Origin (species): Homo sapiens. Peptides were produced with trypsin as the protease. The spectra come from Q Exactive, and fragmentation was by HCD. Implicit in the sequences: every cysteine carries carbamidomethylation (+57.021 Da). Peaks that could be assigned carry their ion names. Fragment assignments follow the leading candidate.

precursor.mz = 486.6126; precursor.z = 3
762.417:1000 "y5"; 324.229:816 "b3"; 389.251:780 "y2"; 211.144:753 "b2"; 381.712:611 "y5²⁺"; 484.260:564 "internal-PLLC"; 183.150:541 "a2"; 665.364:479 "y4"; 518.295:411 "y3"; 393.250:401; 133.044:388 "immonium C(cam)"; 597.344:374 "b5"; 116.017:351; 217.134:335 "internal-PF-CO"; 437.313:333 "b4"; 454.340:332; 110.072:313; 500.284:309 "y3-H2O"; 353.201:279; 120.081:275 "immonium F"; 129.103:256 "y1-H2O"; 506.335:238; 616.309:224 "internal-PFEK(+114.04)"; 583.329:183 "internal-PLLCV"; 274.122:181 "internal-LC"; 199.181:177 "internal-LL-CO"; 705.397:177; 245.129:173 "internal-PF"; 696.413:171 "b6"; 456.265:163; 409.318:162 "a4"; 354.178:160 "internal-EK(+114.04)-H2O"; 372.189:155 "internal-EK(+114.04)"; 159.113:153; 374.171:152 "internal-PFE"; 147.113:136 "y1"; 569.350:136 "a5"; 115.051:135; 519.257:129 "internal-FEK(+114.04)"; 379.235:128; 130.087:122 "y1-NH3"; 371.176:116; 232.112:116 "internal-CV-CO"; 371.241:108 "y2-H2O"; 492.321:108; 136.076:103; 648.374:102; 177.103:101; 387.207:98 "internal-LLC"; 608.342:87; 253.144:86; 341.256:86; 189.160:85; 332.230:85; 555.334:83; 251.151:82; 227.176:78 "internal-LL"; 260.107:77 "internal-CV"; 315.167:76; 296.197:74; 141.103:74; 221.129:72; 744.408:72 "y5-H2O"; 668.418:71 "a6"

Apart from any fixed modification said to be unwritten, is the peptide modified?
Yes; a diglycine remnant of ubiquitin on K10.

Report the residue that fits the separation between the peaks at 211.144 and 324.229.
The step is 113.085; leucine or isoleucine (L/I) has residue mass 113.084 and matches it.

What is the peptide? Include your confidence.
IPLLCVPFEK(+114.04)K [near certain]

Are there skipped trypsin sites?
There are none.

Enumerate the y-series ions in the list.
y1, y2, y3, y4 and y5.

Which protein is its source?
Trafficking protein particle complex subunit 9 (TRAPPC9, Q96Q05), residues 175 to 185.